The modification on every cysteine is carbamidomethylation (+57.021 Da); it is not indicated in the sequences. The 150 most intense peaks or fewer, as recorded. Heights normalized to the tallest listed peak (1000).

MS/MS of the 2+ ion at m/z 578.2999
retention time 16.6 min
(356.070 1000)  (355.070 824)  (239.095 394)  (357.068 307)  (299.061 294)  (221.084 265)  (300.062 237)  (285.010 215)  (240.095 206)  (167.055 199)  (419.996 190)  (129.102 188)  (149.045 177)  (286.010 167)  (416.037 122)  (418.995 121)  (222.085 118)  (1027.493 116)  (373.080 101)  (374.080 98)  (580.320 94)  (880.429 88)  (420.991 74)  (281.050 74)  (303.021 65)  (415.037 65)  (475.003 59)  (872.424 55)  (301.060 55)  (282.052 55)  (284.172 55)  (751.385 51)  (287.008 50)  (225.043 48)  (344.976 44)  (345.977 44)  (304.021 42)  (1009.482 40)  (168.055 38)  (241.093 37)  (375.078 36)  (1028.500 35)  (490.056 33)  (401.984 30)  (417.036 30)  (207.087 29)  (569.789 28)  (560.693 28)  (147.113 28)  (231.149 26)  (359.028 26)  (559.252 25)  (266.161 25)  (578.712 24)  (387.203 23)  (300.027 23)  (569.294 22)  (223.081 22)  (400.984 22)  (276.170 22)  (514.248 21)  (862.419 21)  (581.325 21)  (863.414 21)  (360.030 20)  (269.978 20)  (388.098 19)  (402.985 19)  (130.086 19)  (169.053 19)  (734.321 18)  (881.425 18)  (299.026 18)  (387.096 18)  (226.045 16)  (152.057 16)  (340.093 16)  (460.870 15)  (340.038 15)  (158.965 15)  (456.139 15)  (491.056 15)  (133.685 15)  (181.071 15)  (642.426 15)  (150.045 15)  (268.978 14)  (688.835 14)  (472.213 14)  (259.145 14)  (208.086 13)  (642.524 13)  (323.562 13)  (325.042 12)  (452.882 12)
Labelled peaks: y1-H2O 129.10; y1-NH3 130.09; y1 147.11; b2-NH3 259.15; y2-H2O 266.16; b2 276.17; y2 284.17; b3-H2O 387.20; y10++ 514.25; b5-NH3 559.25; parent-H2O++ 569.29; parent-NH3++ 569.79; y6 580.32; y6 isotope 581.33; y8 751.39; y9-H2O 862.42; b9 872.42; y9 880.43; y9 isotope 881.43; b10 1009.48; y10 1027.49; y10 isotope 1028.50
Candidates: {"KFEGNPAGAHK": "highly likely, 90%"}
Chemical formula: C51H78N16O15
Bonds covered: 6 of 10
From protein: NADP-dependent alcohol dehydrogenase 3 (ADH3, Q24857)
Residues: 359-369
Observed mass: 1154.585 Da
Order not shown by the fragments: G4-N5, P6-A9

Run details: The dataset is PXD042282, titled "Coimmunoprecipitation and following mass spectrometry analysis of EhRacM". Organism(s): Entamoeba histolytica HM-1:IMSS. Conditions of this sample: strain: HM-1:IMSS; material: trophozoites; genotype: HA-EhRacM overexpression; treatment: DSP crosslinking; medium: BIS medium; extract: anti-HA co-immunoprecipitation eluate. Proteolysis: trypsin. Recorded on Orbitrap Fusion Lumos.